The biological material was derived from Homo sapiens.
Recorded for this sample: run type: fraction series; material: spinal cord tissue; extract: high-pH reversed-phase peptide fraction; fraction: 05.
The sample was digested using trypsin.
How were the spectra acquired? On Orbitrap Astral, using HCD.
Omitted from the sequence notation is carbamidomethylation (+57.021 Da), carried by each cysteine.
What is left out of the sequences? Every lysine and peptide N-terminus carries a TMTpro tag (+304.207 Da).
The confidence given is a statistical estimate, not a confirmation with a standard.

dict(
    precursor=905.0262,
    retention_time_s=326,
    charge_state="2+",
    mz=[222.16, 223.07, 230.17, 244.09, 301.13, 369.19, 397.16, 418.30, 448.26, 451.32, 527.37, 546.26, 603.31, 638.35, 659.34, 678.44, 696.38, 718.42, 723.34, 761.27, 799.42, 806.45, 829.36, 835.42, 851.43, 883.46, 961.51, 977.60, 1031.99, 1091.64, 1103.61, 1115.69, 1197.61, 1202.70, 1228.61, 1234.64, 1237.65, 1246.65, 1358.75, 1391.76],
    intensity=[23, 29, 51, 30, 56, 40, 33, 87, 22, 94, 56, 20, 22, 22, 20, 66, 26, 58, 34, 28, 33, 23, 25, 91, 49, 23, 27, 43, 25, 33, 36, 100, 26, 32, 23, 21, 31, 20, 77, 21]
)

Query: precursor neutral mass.
M = (m/z − 1.00728) × 2 = 1808.038 Da.

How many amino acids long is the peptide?
10 residues long.

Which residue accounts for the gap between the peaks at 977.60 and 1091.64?
Measured gap 114.04 versus residue mass 114.04: a match to asparagine (N).

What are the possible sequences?
LHYNEGLNIK
Reliability: 0.98

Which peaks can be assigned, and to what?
{"451.32": "y1 +K", "678.44": "y3 +NI", "977.60": "y6 +EGL", "1091.64": "y7 +N", "1391.76": "y9 +HY", "696.38": "y9++", "418.30": "b1 +L", "718.42": "b3 +HY", "961.51": "b5 +NE", "1358.75": "b9", "1228.61": "b8-NH3", "527.37": "a2"}

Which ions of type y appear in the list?
y1, y3, y6, y7 and y9.

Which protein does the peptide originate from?
Protein phosphatase inhibitor 2 family member B (PPP1R2B, Q6NXS1), residues 146 to 155; it is shared, with other genes numbering 2.